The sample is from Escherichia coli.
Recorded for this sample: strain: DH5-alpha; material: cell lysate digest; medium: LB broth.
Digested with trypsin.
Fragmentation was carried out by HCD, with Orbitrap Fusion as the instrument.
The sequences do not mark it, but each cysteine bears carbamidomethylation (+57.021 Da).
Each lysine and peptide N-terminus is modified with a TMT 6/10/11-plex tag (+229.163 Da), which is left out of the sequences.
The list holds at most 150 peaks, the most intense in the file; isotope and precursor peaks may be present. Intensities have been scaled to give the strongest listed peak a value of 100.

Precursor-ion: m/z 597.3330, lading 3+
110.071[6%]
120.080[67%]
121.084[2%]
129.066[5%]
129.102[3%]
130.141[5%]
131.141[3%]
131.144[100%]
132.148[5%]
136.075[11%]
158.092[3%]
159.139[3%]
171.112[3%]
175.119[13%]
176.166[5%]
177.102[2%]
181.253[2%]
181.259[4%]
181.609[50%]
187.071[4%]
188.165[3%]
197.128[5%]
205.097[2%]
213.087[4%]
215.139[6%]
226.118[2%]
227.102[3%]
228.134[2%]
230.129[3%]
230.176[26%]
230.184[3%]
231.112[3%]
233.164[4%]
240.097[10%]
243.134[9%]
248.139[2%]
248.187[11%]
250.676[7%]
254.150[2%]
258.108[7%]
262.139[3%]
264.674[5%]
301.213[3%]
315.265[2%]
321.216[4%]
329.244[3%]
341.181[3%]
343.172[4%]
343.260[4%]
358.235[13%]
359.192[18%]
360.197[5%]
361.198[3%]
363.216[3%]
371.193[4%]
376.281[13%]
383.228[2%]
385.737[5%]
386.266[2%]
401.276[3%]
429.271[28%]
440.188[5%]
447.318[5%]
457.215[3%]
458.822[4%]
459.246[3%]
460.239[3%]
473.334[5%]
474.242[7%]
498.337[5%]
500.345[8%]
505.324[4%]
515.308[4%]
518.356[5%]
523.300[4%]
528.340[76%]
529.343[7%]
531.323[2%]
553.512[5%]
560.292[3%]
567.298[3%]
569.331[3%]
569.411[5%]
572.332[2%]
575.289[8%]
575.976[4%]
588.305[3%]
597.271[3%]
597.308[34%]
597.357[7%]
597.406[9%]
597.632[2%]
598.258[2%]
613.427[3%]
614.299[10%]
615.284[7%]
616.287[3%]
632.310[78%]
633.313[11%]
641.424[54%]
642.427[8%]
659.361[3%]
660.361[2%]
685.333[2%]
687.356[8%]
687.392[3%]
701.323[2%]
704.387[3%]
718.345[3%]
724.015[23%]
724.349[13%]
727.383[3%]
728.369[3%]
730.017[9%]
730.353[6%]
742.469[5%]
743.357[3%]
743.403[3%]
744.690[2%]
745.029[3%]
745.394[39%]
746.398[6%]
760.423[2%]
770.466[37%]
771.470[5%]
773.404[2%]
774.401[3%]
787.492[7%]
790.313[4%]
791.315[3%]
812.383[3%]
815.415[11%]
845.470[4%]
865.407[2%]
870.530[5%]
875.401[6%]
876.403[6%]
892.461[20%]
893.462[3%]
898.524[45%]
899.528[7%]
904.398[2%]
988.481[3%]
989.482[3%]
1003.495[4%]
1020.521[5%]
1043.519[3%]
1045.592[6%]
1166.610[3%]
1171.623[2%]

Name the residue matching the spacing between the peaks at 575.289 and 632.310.
The two peaks differ by 57.021; this matches glycine (G), residue mass 57.021.

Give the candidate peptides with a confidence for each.
QAVLEQFLGTNGQR
Match probability: 99%
Could also be: nothing close

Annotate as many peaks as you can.
175.119 y1, 474.242 y4, 575.289 y5, 632.310 y6, 745.394 y7, 892.461 y8, 1020.521 y9, 358.235 b1, 429.271 b2, 528.340 b3, 641.424 b4, 770.466 b5, 898.524 b6, 1045.592 b7, 158.092 y1-NH3, 343.172 y3-NH3, 457.215 y4-NH3, 614.299 y6-H2O, 615.284 y6-NH3, 727.383 y7-H2O, 728.369 y7-NH3, 1003.495 y9-NH3, 401.276 a2, 500.345 a3, 613.427 a4, 742.469 a5, 870.530 a6, 171.112 int AV, 215.139 int LE-CO, 240.097 int EQ-H2O, 243.134 int LE, 258.108 int EQ, 371.193 int LEQ, 120.080 imm F, 130.141 reporter ion, 131.141 reporter ion, 131.144 reporter ion, 121.084 imm F isotope, 132.148 reporter ion isotope, 529.343 b3 isotope, 616.287 y6-NH3 isotope, 633.313 y6 isotope, 642.427 b4 isotope, 746.398 y7 isotope, 771.470 b5 isotope, 893.462 y8 isotope, 899.528 b6 isotope

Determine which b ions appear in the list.
b1, b2, b3, b4, b5, b6 and b7.

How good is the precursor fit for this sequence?
Error in ppm: +4.8 (calculated m/z 597.3301).